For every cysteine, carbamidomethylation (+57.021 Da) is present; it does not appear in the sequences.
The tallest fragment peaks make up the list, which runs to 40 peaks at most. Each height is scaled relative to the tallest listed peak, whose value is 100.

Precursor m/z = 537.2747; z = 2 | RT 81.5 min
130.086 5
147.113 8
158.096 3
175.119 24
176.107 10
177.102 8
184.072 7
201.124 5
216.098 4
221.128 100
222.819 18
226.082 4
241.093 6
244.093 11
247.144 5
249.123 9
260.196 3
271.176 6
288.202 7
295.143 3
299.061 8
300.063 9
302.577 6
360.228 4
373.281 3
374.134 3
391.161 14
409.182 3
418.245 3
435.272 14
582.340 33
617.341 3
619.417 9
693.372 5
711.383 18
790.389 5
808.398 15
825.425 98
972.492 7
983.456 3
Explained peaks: 175.119 [y1], 216.098 [internal NE-CO], 221.128 [a2], 226.082 [internal NE-H2O], 244.093 [internal NE], 249.123 [b2], 271.176 [y2-NH3], 288.202 [y2], 295.143 [internal FF], 391.161 [internal FNE], 418.245 [y3-NH3], 435.272 [y3], 582.340 [y4], 693.372 [y5-H2O], 711.383 [y5], 808.398 [y6-NH3], 825.425 [y6], 972.492 [y7]
Sequences that fit:
1. TFNEFFIR 99%
Modified residues: none
Elemental formula: C52H72N12O13
Intensity explained: 74%
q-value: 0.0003
Taxon: Cajanus cajan
Observed mass: 1072.535 Da

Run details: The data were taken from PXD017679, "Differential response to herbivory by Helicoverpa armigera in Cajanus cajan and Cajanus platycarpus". This one is from Cajanus cajan. The sample: material: leaf. Peptides were produced with trypsin as the protease. Tandem mass spectra were obtained on Q Exactive HF.